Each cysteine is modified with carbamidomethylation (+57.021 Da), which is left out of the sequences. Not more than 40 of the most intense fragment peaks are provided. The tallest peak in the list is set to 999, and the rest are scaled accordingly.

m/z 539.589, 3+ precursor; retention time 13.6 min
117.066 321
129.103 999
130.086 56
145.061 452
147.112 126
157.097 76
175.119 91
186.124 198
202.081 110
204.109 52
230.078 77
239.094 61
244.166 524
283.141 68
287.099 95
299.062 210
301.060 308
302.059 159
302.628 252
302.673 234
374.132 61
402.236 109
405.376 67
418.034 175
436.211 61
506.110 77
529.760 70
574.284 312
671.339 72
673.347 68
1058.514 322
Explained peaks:
y(1)+ +K 147.112
y(2)+ +P 244.166
y(4)+ +SA 402.236
y(6)+ +GD 574.284
y(7)+ +V 673.347
y(12)+ 1058.514
y(12)++ 529.760
b(2)+ +SG 145.061
b(3)+ +G 202.081
b(5)+ +GD 374.132
y(1)-H2O+ 129.103
y(1)-NH3+ 130.086
a(2)+ 117.066
GV internal 157.097
GK internal 186.124
GGD internal 230.078
GGGD internal 287.099
Interpretation: SGGGDGKPSGSGVGDSAPK (prob. 99%)
PTMs: none; Molecular formula: C64H105N21O28; Backbone bonds with an ion: 9 of 18; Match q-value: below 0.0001; Source protein: RNA recognition motif RNP 1 (EmuJ_000899300, A0A068YDH2); Location: 598-616; Organism: Echinococcus multilocularis; Precursor neutral mass: 1615.745 Da; Order taken from the database: S1-G2, G4-D5, G6-K7, P8-G12, G14-D15, S16-A17

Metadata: The biological material was derived from Echinococcus multilocularis. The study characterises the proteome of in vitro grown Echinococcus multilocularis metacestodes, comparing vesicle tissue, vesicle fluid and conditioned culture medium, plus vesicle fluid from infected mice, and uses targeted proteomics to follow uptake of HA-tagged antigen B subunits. Experimental condition: material: metacestode vesicle tissue; method: nanoLC C18, Q Exactive, data-dependent label-free. Digest: trypsin. The spectra were recorded with HCD fragmentation.